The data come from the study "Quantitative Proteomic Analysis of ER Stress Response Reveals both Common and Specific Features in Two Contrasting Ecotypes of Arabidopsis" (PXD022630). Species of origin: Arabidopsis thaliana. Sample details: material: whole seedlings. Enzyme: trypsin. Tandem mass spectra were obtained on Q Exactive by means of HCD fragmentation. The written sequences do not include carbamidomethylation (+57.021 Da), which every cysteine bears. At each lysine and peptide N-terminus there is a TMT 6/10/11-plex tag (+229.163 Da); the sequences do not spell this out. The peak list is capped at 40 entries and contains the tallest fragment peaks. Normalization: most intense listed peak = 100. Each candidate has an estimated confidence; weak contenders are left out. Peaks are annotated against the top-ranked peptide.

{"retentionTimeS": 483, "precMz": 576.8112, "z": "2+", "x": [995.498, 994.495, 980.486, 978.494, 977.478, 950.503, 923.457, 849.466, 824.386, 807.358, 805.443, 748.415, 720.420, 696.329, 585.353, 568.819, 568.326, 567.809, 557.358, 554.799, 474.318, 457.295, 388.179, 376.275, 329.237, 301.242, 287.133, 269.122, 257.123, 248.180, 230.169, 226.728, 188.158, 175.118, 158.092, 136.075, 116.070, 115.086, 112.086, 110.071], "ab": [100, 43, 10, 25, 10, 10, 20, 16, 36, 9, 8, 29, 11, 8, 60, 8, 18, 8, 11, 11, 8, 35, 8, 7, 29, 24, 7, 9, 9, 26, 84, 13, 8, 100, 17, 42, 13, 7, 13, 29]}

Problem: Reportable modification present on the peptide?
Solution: Modifications to report: none.

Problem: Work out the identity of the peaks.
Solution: 175.118 y1, 696.329 y5, 824.386 y6, 329.237 b1, 457.295 b2, 585.353 b3, 748.415 b4, 849.466 b5, 158.092 y1-NH3, 287.133 y2-NH3, 388.179 y3-NH3, 807.358 y6-NH3, 568.326 b3-NH3, 301.242 a1, 557.358 a3, 720.420 a4, 567.809 parent-H2O^2+, 257.123 int(QQ), 112.086 imm R-NH3, 136.075 imm Y, 230.169 whole tag

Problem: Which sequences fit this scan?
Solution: VQQYTER (very high, 99%)